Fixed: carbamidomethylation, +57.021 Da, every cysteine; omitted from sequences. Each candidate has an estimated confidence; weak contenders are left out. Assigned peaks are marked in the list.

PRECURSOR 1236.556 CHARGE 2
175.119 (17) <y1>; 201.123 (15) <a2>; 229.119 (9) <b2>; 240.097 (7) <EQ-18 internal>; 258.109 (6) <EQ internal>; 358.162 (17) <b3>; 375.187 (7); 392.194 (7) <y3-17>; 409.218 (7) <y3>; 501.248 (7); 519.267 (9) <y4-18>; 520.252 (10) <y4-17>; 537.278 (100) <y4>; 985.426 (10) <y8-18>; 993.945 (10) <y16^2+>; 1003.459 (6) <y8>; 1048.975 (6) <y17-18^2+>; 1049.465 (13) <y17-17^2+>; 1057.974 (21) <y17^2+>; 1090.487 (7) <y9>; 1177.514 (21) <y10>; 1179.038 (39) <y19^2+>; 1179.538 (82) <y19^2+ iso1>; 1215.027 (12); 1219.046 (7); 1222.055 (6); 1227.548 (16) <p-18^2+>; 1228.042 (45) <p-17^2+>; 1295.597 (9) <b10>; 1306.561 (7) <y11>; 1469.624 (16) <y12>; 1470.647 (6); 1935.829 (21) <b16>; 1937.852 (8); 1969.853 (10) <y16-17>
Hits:
1) DLEQPTYRYESSSYTDQFSR (99%)
Mods: none | Theoretical neutral mass: 2471.0877 Da | Intensity explained: 91% | Species: Homo sapiens | Order not fixed by the main ion series: P5-R8, S13-D16, F18-S19

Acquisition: Species of origin: Homo sapiens. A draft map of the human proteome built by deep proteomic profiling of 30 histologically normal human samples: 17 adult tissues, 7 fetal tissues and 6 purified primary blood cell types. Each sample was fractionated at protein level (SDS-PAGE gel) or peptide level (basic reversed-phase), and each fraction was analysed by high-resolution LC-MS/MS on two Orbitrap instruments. Experimental condition: clinical group: histologically normal; time: fetal; material: ovary; extract: basic reversed-phase peptide fractionation; method: basic reversed-phase fractionation, LTQ Orbitrap Elite; fraction: 01. Protease for the digest: trypsin. Ion dissociation was performed by HCD.